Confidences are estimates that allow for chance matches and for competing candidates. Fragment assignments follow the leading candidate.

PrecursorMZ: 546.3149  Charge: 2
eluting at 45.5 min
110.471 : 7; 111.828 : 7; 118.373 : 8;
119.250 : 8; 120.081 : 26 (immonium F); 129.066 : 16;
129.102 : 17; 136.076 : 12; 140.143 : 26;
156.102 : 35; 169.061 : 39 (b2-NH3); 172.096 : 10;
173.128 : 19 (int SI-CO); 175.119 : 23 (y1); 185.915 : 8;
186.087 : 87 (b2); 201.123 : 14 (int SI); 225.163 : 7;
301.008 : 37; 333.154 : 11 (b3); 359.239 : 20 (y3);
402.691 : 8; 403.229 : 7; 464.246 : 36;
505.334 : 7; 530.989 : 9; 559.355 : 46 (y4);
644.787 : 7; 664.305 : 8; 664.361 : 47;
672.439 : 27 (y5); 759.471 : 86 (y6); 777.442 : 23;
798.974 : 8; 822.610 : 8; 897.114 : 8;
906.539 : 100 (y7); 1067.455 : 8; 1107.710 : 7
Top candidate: GQFSIK(+72.02)ALR
Posterior probability: 90%
Not ruled out: none in contention
Modifications: lactylation on K6
Chemical formula: C49H82N14O14
Mass error: +1.6 ppm
Matched intensity: 56%
Bond coverage: 6 of 8
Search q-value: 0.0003
Order not fixed by the main ion series: G1-Q2, A7-L8

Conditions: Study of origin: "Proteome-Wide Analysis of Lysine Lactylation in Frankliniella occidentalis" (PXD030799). The biological source of the sample is Frankliniella sp. BIOUG14947-G11. Sample conditions: material: whole insect; extract: anti-lactyllysine immunoaffinity enrichment. Peptides were produced with trypsin as the protease. How were the spectra acquired? On Q Exactive HF, using HCD.